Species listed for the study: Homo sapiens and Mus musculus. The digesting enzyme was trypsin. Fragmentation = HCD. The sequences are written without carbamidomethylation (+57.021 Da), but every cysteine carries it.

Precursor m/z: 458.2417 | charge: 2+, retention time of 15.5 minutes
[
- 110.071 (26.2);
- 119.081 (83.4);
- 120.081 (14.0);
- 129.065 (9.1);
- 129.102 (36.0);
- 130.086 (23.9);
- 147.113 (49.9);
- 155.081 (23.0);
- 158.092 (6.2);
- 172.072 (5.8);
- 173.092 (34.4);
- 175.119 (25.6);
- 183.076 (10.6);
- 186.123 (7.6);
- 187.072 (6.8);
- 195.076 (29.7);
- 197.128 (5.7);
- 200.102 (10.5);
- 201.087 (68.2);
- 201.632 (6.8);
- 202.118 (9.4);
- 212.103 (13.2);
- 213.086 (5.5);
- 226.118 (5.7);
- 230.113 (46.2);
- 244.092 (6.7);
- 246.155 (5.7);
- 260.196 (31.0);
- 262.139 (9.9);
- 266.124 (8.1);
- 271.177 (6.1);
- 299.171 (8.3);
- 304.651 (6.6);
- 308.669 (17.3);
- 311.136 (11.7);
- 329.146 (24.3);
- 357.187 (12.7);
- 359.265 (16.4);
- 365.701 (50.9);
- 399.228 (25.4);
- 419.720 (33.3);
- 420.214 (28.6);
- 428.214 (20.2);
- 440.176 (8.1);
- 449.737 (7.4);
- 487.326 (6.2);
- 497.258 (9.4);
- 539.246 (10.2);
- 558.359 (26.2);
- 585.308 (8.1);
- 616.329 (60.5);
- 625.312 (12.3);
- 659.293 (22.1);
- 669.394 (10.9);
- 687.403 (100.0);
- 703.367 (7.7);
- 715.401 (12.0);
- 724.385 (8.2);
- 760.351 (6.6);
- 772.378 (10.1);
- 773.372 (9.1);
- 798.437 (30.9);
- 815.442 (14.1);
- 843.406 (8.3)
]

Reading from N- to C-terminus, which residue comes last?
Lysine, i.e. K.

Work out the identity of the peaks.
| m/z | ion |
|---|---|
| 147.113 | y1 +K |
| 262.139 | y2 +D |
| 616.329 | y6 |
| 308.669 | y6(2+) |
| 715.401 | y7 +V |
| 201.087 | b2 +AE |
| 129.102 | y1-H2O |
| 130.086 | y1-NH3 |
| 183.076 | b2-H2O |
| 173.092 | a2 |

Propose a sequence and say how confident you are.
- AEVPVSADK (very high, 99%)

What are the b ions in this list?
b2.

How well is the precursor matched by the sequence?
Calculated m/z 458.2427 implies an error of -2.3 ppm.

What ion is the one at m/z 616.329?
mz=616.329; ion=y6; description=the last 6 residues (PVSADK), charge 1+

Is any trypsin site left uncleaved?
Missed cleavages: none.